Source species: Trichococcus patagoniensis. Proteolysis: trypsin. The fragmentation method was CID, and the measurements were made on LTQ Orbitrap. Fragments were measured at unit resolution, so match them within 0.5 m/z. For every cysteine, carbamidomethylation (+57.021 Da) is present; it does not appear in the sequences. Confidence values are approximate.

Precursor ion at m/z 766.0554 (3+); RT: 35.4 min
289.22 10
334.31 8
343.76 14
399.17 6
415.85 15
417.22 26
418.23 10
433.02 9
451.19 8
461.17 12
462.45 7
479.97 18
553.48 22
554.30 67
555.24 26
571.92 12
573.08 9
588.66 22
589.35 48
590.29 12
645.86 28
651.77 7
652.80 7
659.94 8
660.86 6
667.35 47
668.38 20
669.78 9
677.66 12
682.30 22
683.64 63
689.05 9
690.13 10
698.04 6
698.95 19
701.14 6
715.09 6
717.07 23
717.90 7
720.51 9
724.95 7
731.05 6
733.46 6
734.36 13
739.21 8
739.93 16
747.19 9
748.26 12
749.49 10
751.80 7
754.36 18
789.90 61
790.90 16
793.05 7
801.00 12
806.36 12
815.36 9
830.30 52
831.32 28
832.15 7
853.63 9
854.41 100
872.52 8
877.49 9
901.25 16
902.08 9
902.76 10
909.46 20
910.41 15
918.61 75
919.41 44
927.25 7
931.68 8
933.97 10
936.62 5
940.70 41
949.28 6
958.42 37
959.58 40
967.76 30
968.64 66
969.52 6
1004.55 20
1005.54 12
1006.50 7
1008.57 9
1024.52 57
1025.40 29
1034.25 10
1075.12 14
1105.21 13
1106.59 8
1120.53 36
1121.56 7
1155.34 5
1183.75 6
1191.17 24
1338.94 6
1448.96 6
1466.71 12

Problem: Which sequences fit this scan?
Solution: FTIVEKTDADAFGAYLHQGGR - 99%

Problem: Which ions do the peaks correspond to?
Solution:
289.22  y3 +GGR
417.22  y4 +Q
554.30  y5 +H
667.35  y6 +L
830.30  y7 +Y
415.85  y7^2+
451.19  y8^2+ +A
958.42  y9 +G
479.97  y9^2+
553.48  y10^2+ +F
588.66  y11^2+ +A
682.30  y13^2+ +AD
739.21  y14^2+ +D
789.90  y15^2+ +T
854.41  y16^2+ +K
918.61  y17^2+ +E
967.76  y18^2+ +V
1024.52  y19^2+ +I
683.64  y19^3+
1075.12  y20^2+ +T
461.17  b4
1120.53  b10
669.78  b12^2+ +AF
1466.71  b14 +GA
734.36  b14^2+
815.36  b15^2+ +Y
940.70  b17^2+ +LH
1004.55  b18^2+ +Q
399.17  y4-H2O
724.95  b14-H2O^2+
806.36  b15-H2O^2+
334.31  y6^2+ or a3
418.23  y4 M+1
555.24  y5 M+1
668.38  y6 M+1
831.32  y7 M+1
1121.56  b10 M+1

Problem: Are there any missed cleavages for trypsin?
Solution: The peptide has 1, after K6.

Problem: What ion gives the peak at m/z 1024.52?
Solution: m/z 1024.52, ion y19^2+, the last 19 residues (IVEKTDADAFGAYLHQGGR), charge 2+.

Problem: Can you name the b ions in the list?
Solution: b4, b10, b12, b14, b15, b17 and b18.